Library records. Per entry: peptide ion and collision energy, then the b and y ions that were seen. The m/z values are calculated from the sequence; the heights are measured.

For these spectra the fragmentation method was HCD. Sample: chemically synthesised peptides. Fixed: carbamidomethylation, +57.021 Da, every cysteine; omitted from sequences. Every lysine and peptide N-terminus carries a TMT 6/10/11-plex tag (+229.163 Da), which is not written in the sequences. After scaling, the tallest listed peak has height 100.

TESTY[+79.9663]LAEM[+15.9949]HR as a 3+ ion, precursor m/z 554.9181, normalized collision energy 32
156.593	3	y2++
175.119	28	y1
230.110	10	y3++
294.632	12	y4++
312.178	26	y2
330.150	31	y5++
331.218	5	b1
386.692	26	y6++
459.213	28	y3
460.260	25	b2
508.207	8	y7++
547.292	38	b3
558.731	5	y8++
588.256	63	y4
602.247	2	y9++
648.340	75	b4
659.293	100	y5
744.818	2	b10++
772.377	37	y6
891.370	95	b5
1004.454	21	b6
1015.407	9	y7
1075.491	10	b7
1204.534	4	b8
1351.569	2	b9

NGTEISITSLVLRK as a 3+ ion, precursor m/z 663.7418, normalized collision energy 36
323.234	4	y3++
344.213	25	b1
376.276	100	y1
401.235	11	b2
472.826	7	y6++
502.282	14	b3
532.377	7	y2
579.892	7	y8++
623.408	18	y9++
631.325	50	b4
679.950	32	y10++
744.409	25	b5
794.995	18	y12++
807.475	25	b13++
823.506	61	y13++
831.441	43	b6
944.525	11	b7
944.645	7	y6
1132.605	11	b9
1158.777	7	y8
1245.809	25	y9
1344.757	7	b11
1358.893	7	y10
1487.936	4	y11

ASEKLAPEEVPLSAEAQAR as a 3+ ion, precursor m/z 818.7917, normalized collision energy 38
175.119	52	y1
246.156	12	y2
301.207	28	b1
374.215	8	y3
388.239	19	b2
437.774	58	b4++
445.252	53	y4
494.316	69	b5++
517.282	42	b3
529.834	86	b6++
574.294	7	y5
578.361	6	b7++
642.882	51	b8++
645.331	16	y6
707.403	67	b9++
732.363	39	y7
734.376	2	y14++
756.937	21	b10++
845.448	22	y8
874.540	34	b4
942.500	100	y9
987.624	21	b5
1041.569	22	y10
1058.661	19	b6
1170.611	14	y11
1284.756	3	b8
1299.654	7	y12
1396.707	39	y13
1413.799	5	b9
1467.744	12	y14
1512.867	1	b10
1580.828	6	y15

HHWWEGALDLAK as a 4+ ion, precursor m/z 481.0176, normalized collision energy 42
224.160	1	y2++
252.648	8	b2++
345.687	30	b3++
367.229	30	b1
376.276	100	y1
438.727	24	b4++
447.313	88	y2
503.248	13	b5++
504.288	57	b2
531.759	36	b6++
560.397	9	y3
567.278	10	b7++
675.424	4	y4
681.333	2	b9++
690.367	19	b3
876.447	5	b4
1005.489	1	b5

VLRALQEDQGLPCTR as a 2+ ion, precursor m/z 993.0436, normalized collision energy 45
175.119	99	y1
276.167	15	y2
329.239	100	b1
442.323	33	b2
533.250	38	y4
577.840	47	b8++
598.424	22	b3
641.869	28	b9++
646.334	8	y5
670.380	23	b10++
703.356	12	y6
782.545	10	b5
831.414	56	y7
855.464	9	b13++
946.441	10	y8
1039.646	15	b7
1154.673	77	b8
1339.753	14	b10
1387.663	11	y12

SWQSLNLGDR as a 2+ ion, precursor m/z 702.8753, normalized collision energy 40
175.119	100	y1
290.146	3	y2
317.202	43	b1
347.167	10	y3
460.251	10	y4
503.282	21	b2
574.294	7	y5
631.340	32	b3
687.378	7	y6
718.372	39	b4
774.410	17	y7
831.456	14	b5
902.469	10	y8
945.499	23	b6
1088.548	13	y9

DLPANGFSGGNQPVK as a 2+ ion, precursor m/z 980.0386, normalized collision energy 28
345.197	67	b1
376.276	67	y1
458.281	100	b2
572.397	67	y3
626.371	17	b4
751.402	17	y13++
1219.663	33	y10

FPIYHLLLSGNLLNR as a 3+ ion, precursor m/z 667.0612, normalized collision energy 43
175.119	17	y1
289.162	3	y2
377.239	50	b1
402.246	2	y3
443.759	1	y8++
444.252	39	b5++
474.291	12	b2
500.795	8	b6++
515.330	3	y4
557.337	2	b7++
587.375	64	b3
629.373	3	y5
686.394	9	y6
750.439	100	b4
773.426	25	y7
886.510	25	y8
887.498	15	b5
999.595	21	y9
1000.582	14	b6
1112.679	9	y10
1113.666	5	b7
1249.738	1	y11

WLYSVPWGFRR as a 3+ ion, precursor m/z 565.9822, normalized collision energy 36
175.119	40	y1
268.159	4	y4++
361.198	6	y5++
409.725	100	y6++
416.250	23	b1
459.259	6	y7++
478.288	2	y3
502.775	2	y8++
529.334	54	b2
535.310	17	y4
584.307	6	y9++
640.849	12	y10++
692.397	48	b3
721.389	17	y5
761.414	52	b10++
779.429	92	b4
818.442	48	y6
878.497	23	b5
1004.542	4	y8
1167.606	2	y9

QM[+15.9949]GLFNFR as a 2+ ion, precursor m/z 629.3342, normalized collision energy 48
175.119	100	y1
322.187	21	y2
358.229	74	b1
377.206	7	y6++
436.230	11	y3
505.264	4	b2
562.286	15	b3
583.299	6	y4
675.370	4	b4
696.383	4	y5
753.404	18	y6
936.481	1	b6

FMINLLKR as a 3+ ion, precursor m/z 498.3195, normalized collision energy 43
175.119	100	y1
266.692	5	y2++
323.234	6	y3++
377.239	62	b1
379.776	7	y4++
436.798	5	y5++
493.340	9	y6++
508.279	81	b2
532.377	4	y2
558.860	19	y7++
621.363	30	b3
645.461	4	y3
659.920	15	b7++
735.406	43	b4
758.545	3	y4
848.490	14	b5
872.588	8	y5
961.574	7	b6
985.672	4	y6
1116.712	3	y7

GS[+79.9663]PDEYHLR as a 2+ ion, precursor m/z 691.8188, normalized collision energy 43
175.119	100	y1
287.192	51	b1
288.203	24	y2
416.701	2	y6++
425.262	20	y3
454.190	11	b2
588.325	38	y4
666.270	8	b4
717.368	62	y5
795.312	9	b5
832.395	22	y6
929.448	33	y7
958.376	4	b6

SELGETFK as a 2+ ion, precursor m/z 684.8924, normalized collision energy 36
317.202	26	b1
376.276	60	y1
446.245	95	b2
523.344	55	y2
559.329	43	b3
616.350	48	b4
624.392	65	y3
745.393	100	b5
753.434	24	y4
810.456	97	y5
846.441	63	b6
923.540	67	y6
993.509	48	b7